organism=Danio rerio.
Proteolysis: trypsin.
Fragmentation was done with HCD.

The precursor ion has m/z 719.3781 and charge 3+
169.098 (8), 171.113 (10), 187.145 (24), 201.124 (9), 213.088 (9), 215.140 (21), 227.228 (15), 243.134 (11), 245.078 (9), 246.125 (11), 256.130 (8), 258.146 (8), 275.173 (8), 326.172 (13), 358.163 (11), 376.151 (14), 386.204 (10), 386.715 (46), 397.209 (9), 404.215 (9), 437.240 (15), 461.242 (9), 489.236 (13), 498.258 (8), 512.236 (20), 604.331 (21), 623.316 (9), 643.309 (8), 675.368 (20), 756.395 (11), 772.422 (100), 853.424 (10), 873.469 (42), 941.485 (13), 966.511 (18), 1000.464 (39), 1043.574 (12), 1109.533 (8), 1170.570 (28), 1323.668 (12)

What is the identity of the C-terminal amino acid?
Residue: lysine (K).

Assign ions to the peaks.
y2 +QK: 275.173
y3 +E: 404.215
y5 +SI: 604.331
y6 +A: 675.368
y7 +P: 772.422
y7++: 386.715
y8 +T: 873.469
y8++: 437.240
y10 +GI: 1043.574
b3 +YPD: 376.151
b4 +L: 489.236
b6 +PG: 643.309
b7 +L: 756.395
b9 +ED: 1000.464
b11 +LG: 1170.570
y2-NH3: 258.146
y3-H2O: 386.204
a4: 461.242
int(PA): 169.098
int(GL): 171.113
int(IT-CO): 187.145
int(SI): 201.124
int(PD): 213.088
int(IT): 215.140
int(LE): 243.134
int(ED): 245.078
int(PAS): 256.130
int(PDL): 326.172
int(LED): 358.163
int(PGLE): 397.209
int(PASIE): 498.258
int(PGLED): 512.236

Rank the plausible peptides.
YPDLPGLEDLGITPASIEQK [99%]

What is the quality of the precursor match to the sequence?
The calculated m/z equals 719.3756; accordingly, the error equals +3.5 ppm.